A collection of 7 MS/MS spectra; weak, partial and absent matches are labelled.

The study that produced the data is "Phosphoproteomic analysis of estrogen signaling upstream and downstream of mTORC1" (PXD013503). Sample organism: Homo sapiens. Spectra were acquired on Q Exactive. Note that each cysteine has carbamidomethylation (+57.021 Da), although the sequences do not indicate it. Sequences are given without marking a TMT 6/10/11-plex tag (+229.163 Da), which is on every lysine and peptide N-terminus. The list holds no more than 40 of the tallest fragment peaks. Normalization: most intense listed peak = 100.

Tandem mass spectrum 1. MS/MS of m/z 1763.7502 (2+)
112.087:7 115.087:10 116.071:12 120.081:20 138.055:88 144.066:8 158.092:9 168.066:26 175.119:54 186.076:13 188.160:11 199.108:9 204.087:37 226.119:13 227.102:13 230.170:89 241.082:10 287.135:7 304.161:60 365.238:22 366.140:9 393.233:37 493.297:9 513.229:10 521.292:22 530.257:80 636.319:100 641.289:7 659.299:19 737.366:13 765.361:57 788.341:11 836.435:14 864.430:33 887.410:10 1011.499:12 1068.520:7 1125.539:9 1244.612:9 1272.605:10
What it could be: none found

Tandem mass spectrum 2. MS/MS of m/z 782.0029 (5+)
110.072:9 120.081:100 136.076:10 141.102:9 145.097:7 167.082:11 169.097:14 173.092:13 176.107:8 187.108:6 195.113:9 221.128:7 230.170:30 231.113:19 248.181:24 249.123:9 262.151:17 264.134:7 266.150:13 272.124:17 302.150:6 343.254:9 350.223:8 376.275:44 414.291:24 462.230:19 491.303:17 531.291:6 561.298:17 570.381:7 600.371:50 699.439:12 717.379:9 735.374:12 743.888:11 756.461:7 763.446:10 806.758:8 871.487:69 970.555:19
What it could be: no reliable match

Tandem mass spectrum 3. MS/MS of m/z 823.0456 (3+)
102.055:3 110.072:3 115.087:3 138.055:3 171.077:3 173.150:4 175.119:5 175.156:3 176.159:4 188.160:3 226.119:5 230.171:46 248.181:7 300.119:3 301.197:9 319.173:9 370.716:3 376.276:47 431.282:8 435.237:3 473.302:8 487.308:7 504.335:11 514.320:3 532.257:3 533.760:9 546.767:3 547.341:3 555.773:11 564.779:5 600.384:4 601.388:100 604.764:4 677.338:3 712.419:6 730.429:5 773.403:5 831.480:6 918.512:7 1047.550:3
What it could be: no confident match

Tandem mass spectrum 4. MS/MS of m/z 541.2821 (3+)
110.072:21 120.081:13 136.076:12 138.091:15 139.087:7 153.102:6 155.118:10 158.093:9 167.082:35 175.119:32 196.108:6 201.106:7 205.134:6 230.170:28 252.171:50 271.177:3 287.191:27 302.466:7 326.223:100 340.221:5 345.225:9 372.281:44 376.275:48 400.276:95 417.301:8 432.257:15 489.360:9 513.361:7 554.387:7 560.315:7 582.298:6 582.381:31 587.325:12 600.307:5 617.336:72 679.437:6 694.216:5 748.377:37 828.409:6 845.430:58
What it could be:
* GLLS(ph)PPMGQSGLR (very high, 99%)
Precursor error: -1.0 ppm
Matched intensity: 55%
Labelled peaks:
175.12	y1
345.23	y3
432.26	y4
560.32	y5
617.34	y6
748.38	y7
845.43	y8
287.19	b1
400.28	b2
513.36	b3
158.09	y1-NH3
271.18	y2-NH3
600.31	y6-NH3
828.41	y8-NH3
582.38	b4-H3PO4
679.44	b5-H3PO4
372.28	a2
230.17	tag ion

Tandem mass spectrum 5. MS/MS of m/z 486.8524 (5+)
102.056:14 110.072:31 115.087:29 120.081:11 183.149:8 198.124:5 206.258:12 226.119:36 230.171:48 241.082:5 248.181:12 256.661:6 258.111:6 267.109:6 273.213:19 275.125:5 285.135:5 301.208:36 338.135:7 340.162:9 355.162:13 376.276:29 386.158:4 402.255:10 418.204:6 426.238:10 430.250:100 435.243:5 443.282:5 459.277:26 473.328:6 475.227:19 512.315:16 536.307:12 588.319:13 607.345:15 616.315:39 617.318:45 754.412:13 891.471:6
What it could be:
* RGS(ph)PQNLPIEHHFACK with an M+1 precursor (very high, 99%)
Matched intensity: 35%
Labelled peaks:
376.28	y1
536.31	y2
607.35	y3
754.41	y4
891.47	y5
418.20	b5^2
475.23	b6^2
512.32	b3-H3PO4
256.66	b3-H3PO4^2
426.24	b6-H3PO4^2
340.16	internal PQN
102.06	imm(E)
110.07	imm(H)
120.08	imm(F)
230.17	tag ion

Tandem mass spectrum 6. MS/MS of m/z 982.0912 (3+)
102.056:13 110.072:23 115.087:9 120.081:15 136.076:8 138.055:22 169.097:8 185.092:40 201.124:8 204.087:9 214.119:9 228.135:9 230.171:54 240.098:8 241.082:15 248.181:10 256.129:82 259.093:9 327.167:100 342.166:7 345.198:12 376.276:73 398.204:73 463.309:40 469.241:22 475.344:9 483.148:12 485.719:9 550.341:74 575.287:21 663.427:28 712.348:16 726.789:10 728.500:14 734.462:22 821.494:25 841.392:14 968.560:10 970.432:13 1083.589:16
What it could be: not identified

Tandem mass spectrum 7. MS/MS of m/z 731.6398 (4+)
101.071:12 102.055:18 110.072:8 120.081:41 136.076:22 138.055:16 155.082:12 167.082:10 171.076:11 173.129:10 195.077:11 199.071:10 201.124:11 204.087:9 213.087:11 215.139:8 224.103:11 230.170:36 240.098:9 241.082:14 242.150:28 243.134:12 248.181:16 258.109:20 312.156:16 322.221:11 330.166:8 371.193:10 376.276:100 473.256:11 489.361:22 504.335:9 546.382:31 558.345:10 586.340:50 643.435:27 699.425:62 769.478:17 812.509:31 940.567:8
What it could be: unidentified